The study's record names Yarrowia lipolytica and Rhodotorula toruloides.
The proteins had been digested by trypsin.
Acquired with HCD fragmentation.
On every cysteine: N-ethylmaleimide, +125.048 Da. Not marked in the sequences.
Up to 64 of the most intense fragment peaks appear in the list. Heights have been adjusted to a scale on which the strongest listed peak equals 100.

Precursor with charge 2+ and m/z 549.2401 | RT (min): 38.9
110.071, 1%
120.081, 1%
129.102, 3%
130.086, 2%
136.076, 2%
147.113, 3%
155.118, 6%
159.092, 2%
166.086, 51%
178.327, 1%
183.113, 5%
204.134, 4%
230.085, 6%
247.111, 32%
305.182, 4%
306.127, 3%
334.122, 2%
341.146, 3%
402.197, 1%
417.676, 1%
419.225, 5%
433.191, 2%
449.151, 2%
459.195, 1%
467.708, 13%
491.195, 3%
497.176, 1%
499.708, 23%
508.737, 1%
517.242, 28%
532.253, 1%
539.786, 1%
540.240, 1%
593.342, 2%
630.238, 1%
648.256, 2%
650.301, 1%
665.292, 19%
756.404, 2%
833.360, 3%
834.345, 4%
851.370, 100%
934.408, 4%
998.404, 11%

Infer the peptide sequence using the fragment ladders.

The precursor is at m/z 549.2401, its charge is 2+, and its neutral mass is 1096.466 Da.

y series | from C-terminus | start H2O + H+ (19.018):
y1 147.113: +128.095 = K
y2 204.134: +57.021 = G
y3 305.182: +101.048 = T
y4 419.225: +114.043 = N
y6 665.292: +246.067 = possibly D + M
y7 851.370: +186.078 = W
y8 998.404: +147.034 = M(+15.99)
The gap from the last y ion to the whole peptide (MH+) is 99.07, which corresponds to V

b ions in order from the N-terminus, measured from a proton (1.007):
b2 247.111: +246.104 = possibly M(+15.99) + V
b3 433.191: +186.080 = W

The steps fix VM(+15.99)W<246.067>NTGK, where a mass stands for residues that they leave open.

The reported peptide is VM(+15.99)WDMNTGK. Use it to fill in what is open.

DM weighs 246.067, for the gap of 246.067.
The whole peptide comes to 1096.468 Da, against 1096.466 measured.

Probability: 99%
Annotated peaks:
129.102 y1-H2O
130.086 y1-NH3
147.113 y1
159.092 imm W
183.113 b2-CH4SO
204.134 y2
247.111 b2
305.182 y3
306.127 int M(+15.99)W-CO
334.122 int M(+15.99)W
402.197 y4-NH3
417.676 y7-NH3++
419.225 y4
433.191 b3
449.151 int M(+15.99)WD
467.708 y8-CH4SO++
491.195 y8-NH3++
499.708 y8++
517.242 precursor-CH4SO++
532.253 y5-H2O
540.240 precursor-H2O++
665.292 y6
833.360 y7-H2O
834.345 y7-NH3
851.370 y7
934.408 y8-CH4SO
998.404 y8